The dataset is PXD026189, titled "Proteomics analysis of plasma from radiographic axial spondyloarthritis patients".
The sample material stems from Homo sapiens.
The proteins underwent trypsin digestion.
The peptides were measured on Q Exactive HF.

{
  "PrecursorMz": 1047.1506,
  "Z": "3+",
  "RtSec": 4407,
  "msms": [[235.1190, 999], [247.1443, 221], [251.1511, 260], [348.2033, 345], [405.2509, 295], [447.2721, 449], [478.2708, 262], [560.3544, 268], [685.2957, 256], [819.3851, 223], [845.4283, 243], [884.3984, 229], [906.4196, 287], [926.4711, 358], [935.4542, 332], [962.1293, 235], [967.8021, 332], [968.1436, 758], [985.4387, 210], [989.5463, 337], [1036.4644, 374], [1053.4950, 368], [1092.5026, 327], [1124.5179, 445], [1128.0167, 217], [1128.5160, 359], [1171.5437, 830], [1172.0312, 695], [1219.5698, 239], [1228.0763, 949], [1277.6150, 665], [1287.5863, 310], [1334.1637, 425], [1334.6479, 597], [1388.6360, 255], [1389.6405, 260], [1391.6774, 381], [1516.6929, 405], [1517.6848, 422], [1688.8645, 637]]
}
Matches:
1. C[Trioxidation]SPHLVLSALTSDNHGATYAFSGTHYWR, fairly confident
Mods: trioxidation on C1 | Molecular formula: C138H199N39O44S | Calculated monoisotopic mass: 3138.4254 Da | Error: +1.5 ppm | Protein: Hemopexin (HPX, P02790) | Protein positions: 257-284 | Species: Homo sapiens | Precursor neutral mass: 3138.430 Da
Ion assignments:
y6+	819.3851
y7+	906.4196
y8+	1053.4950
y9+	1124.5179
y10+	1287.5863
y11+	1388.6360
y13+	1516.6929
y15++	884.3984
y17++	985.4387
y19++	1092.5026
y20++	1128.0167
y21++	1171.5437
y22++	1228.0763
y23++	1277.6150
y24++	1334.1637
y25+++	935.4542
y26+++	967.8021
b6+	685.2957
y8-NH3+	1036.4644
y22-NH3++	1219.5698
PH internal	235.1190
HL internal	251.1511
PHL internal	348.2033
PHLV internal	447.2721
PHLVL internal	560.3544
y26+++ isotope	968.1436
y20++ isotope	1128.5160
y11+ isotope	1389.6405
y13+ isotope	1517.6848